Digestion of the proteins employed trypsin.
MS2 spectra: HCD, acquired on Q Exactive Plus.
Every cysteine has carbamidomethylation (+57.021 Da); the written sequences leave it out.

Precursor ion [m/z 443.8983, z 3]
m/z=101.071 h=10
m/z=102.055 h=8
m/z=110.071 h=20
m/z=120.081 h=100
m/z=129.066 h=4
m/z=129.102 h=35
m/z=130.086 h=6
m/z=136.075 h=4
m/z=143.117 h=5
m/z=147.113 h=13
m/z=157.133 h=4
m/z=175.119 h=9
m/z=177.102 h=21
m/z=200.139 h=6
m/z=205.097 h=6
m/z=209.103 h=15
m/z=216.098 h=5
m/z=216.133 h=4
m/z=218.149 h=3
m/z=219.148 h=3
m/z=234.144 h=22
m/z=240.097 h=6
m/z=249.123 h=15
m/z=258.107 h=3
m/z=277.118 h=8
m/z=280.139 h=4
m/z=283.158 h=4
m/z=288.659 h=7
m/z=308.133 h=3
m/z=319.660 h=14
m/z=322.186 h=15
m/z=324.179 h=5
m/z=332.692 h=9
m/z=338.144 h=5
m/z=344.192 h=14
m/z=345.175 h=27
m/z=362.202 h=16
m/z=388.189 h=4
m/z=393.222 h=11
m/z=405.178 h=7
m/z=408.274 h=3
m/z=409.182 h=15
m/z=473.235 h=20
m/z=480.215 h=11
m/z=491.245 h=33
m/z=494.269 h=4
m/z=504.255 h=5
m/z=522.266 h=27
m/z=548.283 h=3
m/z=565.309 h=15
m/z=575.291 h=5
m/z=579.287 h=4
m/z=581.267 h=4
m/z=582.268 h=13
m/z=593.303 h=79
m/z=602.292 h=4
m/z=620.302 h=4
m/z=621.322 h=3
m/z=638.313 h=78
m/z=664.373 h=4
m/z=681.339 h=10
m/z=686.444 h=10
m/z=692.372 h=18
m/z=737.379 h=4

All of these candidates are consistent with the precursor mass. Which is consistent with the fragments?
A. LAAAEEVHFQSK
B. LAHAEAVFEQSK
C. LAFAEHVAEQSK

Choose B, LAHAEAVFEQSK. Matching b and y ions: 3 for A, 12 for B and 4 for C.

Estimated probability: 99%
Peak identities:
147.113 y1
234.144 y2
362.202 y3
491.245 y4
638.313 y5
319.660 y5(2+)
737.379 y6
322.186 b3
393.222 b4
522.266 b5
593.303 b6
692.372 b7
129.102 y1-18
130.086 y1-17
216.133 y2-18
344.192 y3-18
345.175 y3-17
473.235 y4-18
620.302 y5-18
504.255 b5-18
575.291 b6-18
157.133 a2
494.269 a5
565.309 a6
664.373 a7
209.103 internal-AH
216.098 internal-QS
240.097 internal-EQ-18
249.123 internal-FE-28
258.107 internal-EQ
277.118 internal-FE
280.139 internal-AHA
338.144 internal-HAE
405.178 internal-FEQ
409.182 internal-AHAE
101.071 immonium Q
102.055 immonium E
110.071 immonium H
120.081 immonium F